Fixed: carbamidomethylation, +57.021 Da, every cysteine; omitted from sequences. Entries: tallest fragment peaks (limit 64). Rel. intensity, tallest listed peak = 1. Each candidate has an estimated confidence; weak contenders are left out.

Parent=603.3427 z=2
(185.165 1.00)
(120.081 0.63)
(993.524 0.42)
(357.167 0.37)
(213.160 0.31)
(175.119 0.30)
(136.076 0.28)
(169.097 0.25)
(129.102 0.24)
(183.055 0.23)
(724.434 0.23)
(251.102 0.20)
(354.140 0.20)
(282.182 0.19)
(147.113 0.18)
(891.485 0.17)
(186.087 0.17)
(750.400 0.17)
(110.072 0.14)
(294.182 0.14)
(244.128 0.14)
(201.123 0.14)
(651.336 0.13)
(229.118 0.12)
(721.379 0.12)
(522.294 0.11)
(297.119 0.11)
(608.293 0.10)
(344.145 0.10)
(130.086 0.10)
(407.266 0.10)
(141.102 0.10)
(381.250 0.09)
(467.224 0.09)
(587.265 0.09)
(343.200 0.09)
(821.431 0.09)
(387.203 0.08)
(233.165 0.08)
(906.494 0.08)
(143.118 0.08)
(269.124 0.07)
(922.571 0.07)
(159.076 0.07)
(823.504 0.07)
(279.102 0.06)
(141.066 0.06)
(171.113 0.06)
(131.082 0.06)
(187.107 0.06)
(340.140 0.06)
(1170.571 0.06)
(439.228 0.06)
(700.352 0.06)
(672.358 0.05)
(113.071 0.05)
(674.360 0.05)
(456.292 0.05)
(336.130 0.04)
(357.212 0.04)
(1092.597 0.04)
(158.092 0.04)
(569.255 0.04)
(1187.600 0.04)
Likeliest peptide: IVSGVVEDLFK
How sure: confident, 99%
PTMs: none
Molecular formula: C56H92N12O17
Calculated mass: 1204.6703 Da
Backbone bonds with an ion: 10 of 10
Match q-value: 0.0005
Order not shown by the fragments: none
Annotation: 185.165 (a2), 120.081 (immonium F), 993.524 (y9), 213.160 (b2), 129.102 (y1-H2O), 282.182 (b3-H2O), 147.113 (y1), 750.400 (y6), 294.182 (y2), 244.128 (internal VSG), 651.336 (y5), 522.294 (y4), 344.145 (internal VED), 130.086 (y1-NH3), 407.266 (y3), 343.200 (internal VSGV), 906.494 (y8), 357.212 (b4), 1092.597 (y10)

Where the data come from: Organisms in this study: Spodoptera frugiperda and Trichoplusia ni. Conditions of this sample: strain: Sf21; material: cells; extract: tryptic peptides, high pH reversed-phase prefractionated; method: MaxQuant Andromeda peak list, HCD FTMS. Enzymatic digestion was performed using trypsin. Where isotope peaks gave a fragment's charge, it was converted to its singly charged m/z.